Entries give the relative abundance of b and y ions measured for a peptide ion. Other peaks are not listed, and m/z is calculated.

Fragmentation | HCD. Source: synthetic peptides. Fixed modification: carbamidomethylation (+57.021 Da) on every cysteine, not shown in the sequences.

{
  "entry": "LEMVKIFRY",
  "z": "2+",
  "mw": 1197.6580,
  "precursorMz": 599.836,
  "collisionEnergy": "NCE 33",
  "data": [[182.081,14,"y1"],[243.134,87,"b2"],[338.182,5,"y2"],[363.719,13,"y5(2+)"],[374.174,34,"b3"],[413.253,9,"y6(2+)"],[473.243,7,"b4"],[478.773,49,"y7(2+)"],[485.251,28,"y3"],[509.299,8,"b8(2+)"],[543.294,24,"y8(2+)"],[598.335,50,"y4"],[714.422,7,"b6"],[726.430,100,"y5"],[825.498,53,"y6"],[956.539,70,"y7"],[1085.581,15,"y8"]]
}

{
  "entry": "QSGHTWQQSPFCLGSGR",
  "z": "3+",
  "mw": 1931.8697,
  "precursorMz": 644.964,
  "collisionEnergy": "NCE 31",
  "data": [[175.119,3,"y1"],[216.098,5,"b2"],[232.140,2,"y2"],[319.172,4,"y3"],[325.158,2,"y6(2+)"],[349.156,3,"b6(2+)"],[376.194,35,"y4"],[410.178,2,"b4"],[413.186,8,"b7(2+)"],[447.219,33,"y8(2+)"],[477.215,5,"b8(2+)"],[489.278,25,"y5"],[490.735,5,"y9(2+)"],[511.226,5,"b5"],[520.731,4,"b9(2+)"],[569.257,2,"b10(2+)"],[649.309,45,"y6"],[697.305,12,"b6"],[796.377,27,"y7"],[825.364,12,"b7"],[893.430,100,"y8"],[953.422,4,"b8"],[980.462,24,"y9"],[1040.454,6,"b9"],[1108.520,6,"y10"]]
}

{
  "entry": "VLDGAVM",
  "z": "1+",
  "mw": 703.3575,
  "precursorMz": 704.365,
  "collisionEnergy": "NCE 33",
  "data": [[150.058,8,"y1"],[213.160,31,"b2"],[249.127,45,"y2"],[328.187,31,"b3"],[385.208,18,"b4"],[456.245,100,"b5"],[555.314,10,"b6"]]
}

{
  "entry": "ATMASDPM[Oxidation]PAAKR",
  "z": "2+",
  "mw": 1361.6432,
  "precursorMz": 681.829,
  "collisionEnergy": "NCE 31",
  "data": [[173.092,9,"b2"],[175.119,15,"y1"],[304.133,26,"b3"],[374.251,8,"y3"],[375.170,24,"b4"],[393.718,26,"y7(2+)"],[530.266,14,"y10(2+)"],[542.341,22,"y5"],[577.229,15,"b6"],[595.786,26,"y11(2+)"],[646.310,10,"y12(2+)"],[786.429,100,"y7"],[901.456,11,"y8"],[988.488,33,"y9"],[1059.525,28,"y10"]]
}

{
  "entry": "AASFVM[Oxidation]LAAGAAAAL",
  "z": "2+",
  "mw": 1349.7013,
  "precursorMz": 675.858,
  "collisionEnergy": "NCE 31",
  "data": [[132.102,51,"y1"],[143.081,40,"b2"],[203.139,96,"y2"],[230.114,11,"b3"],[274.176,11,"y3"],[345.213,5,"y4"],[377.182,4,"b4"],[476.250,5,"b5"],[544.309,5,"y7"],[623.286,13,"b6"],[736.370,20,"b7"],[807.407,32,"b8"],[878.444,27,"b9"],[935.466,89,"b10"],[1006.503,100,"b11"],[1077.540,41,"b12"],[1148.577,8,"b13"]]
}

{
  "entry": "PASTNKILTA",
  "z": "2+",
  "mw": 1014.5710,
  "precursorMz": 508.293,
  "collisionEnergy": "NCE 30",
  "data": [[169.097,85,"b2"],[191.103,100,"y2"],[256.129,21,"b3"],[300.161,4,"b6(2+)"],[304.187,12,"y3"],[356.703,25,"b7(2+)"],[413.245,25,"b8(2+)"],[463.769,22,"b9(2+)"],[471.220,8,"b5"],[545.366,4,"y5"],[599.315,31,"b6"],[659.409,8,"y6"],[712.399,40,"b7"],[760.456,11,"y7"],[825.483,44,"b8"],[847.488,53,"y8"],[918.525,31,"y9"],[926.531,3,"b9"]]
}

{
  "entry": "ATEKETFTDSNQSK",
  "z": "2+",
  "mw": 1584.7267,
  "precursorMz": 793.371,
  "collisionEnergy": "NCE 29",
  "data": [[147.113,14,"y1"],[173.092,15,"b2"],[234.145,44,"y2"],[302.135,8,"b3"],[362.203,13,"y3"],[430.230,16,"b4"],[476.246,12,"y4"],[559.272,45,"b5"],[563.278,70,"y5"],[642.807,66,"y11(2+)"],[660.320,22,"b6"],[676.802,3,"b12(2+)"],[678.305,30,"y6"],[707.328,40,"y12(2+)"],[720.318,2,"b13(2+)"],[757.852,21,"y13(2+)"],[779.353,55,"y7"],[807.388,15,"b7"],[908.436,10,"b8"],[926.421,57,"y8"],[1023.463,19,"b9"],[1027.469,100,"y9"],[1110.495,4,"b10"],[1156.512,97,"y10"],[1224.538,9,"b11"],[1284.607,27,"y11"],[1352.596,7,"b12"],[1413.649,9,"y12"],[1439.629,4,"b13"]]
}

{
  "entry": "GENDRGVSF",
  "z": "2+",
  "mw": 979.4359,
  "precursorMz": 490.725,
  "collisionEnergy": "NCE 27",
  "data": [[166.086,73,"y1"],[187.071,23,"b2"],[253.118,87,"y2"],[301.114,1,"b3"],[364.670,2,"b7(2+)"],[397.693,3,"y7(2+)"],[408.186,6,"b8(2+)"],[565.309,3,"y5"],[572.242,5,"b5"],[680.336,11,"y6"],[728.332,100,"b7"],[794.379,65,"y7"],[815.364,57,"b8"]]
}

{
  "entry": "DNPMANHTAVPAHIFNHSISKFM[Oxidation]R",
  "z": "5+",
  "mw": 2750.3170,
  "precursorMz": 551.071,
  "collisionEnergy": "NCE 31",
  "data": [[175.119,27,"y1"],[230.077,100,"b2"],[342.679,9,"y5(2+)"],[399.221,12,"y6(2+)"],[428.217,9,"y10(3+)"],[442.737,21,"y7(2+)"],[465.912,12,"y11(3+)"],[469.223,27,"y3"],[511.266,21,"y8(2+)"],[511.598,27,"y12(3+)"],[535.277,12,"y13(3+)"],[567.628,85,"y14(3+)"],[568.287,61,"y9(2+)"],[597.318,21,"y4"],[600.651,12,"y15(3+)"],[641.822,52,"y10(2+)"],[652.304,9,"b18(3+)"],[658.012,12,"y17(3+)"],[684.350,76,"y5"],[698.364,67,"y11(2+)"],[703.699,9,"y18(3+)"],[765.392,15,"y20(3+)"],[766.893,27,"y12(2+)"],[797.434,30,"y6"],[802.412,24,"y13(2+)"],[850.938,70,"y14(2+)"],[884.466,18,"y7"],[900.472,12,"y15(2+)"],[986.515,6,"y17(2+)"]]
}